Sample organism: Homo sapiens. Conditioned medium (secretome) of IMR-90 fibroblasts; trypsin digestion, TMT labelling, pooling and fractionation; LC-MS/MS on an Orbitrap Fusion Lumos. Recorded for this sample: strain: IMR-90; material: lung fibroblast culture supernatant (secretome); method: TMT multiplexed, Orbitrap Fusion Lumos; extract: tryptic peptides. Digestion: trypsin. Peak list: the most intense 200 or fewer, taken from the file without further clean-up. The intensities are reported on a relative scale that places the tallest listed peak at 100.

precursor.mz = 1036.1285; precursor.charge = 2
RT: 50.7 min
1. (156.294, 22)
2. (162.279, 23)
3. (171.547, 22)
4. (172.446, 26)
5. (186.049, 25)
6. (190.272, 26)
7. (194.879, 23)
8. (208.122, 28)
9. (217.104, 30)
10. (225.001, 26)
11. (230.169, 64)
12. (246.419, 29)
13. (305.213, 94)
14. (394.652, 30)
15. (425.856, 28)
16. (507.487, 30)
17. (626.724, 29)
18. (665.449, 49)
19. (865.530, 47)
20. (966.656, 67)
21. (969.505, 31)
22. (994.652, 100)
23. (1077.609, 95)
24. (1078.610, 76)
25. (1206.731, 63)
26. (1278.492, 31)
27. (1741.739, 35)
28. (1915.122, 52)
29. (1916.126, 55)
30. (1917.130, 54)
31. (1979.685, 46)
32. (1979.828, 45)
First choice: [+304.2071]-VTGK[+304.2071]PDAETLK[+304.2071] (50%)
Annotation:
m/z 305.213: intact tag
m/z 665.449: y3
m/z 865.530: y5
m/z 966.656: a4
m/z 994.652: b4
m/z 1077.609: y7
m/z 1078.610: y7 iso1
m/z 1206.731: b6